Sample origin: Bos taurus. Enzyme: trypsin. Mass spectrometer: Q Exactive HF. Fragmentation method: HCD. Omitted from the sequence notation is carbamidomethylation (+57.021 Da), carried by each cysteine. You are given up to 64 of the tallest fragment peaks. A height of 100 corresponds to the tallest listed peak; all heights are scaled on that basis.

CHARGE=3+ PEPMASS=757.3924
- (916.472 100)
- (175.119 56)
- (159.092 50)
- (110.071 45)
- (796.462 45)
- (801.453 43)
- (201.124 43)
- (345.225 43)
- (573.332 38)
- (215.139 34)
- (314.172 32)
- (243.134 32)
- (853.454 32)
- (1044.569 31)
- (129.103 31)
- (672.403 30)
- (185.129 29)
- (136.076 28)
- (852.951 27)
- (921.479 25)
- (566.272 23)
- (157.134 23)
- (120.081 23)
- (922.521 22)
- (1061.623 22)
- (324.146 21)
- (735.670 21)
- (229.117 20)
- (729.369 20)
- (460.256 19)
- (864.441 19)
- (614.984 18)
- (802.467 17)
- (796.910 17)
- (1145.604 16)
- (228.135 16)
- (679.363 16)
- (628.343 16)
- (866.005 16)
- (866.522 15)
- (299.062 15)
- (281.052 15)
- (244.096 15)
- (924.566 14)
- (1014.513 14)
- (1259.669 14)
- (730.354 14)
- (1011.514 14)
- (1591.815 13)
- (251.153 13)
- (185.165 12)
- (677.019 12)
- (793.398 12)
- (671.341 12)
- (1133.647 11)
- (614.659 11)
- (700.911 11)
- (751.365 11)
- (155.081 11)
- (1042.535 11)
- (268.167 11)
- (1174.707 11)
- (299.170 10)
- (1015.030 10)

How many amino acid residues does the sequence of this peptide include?
Residue count: 19.

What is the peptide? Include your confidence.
{"IEWHLNAFNTKDEVIDAVR": "confident, 99%"}

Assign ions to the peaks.
110.071,imm. H
120.081,imm. F
159.092,imm. W
175.119,y1
201.124,internal-EV-CO
215.139,a2
228.135,internal-LN
229.117,internal-EV
243.134,b2
251.153,internal-HL
299.170,internal-LNA
324.146,internal-WH
345.225,y3
460.256,y4
566.272,b4
573.332,y5
614.659,y16^3+
672.403,y6
679.363,b5
793.398,b6
801.453,y7
852.951,y15^2+
853.454,y15^2+ M+1
864.441,b7
916.472,y8
921.479,y16^2+
1011.514,b8
1014.513,y17^2+
1044.569,y9
1145.604,y10
1259.669,y11
1591.815,y14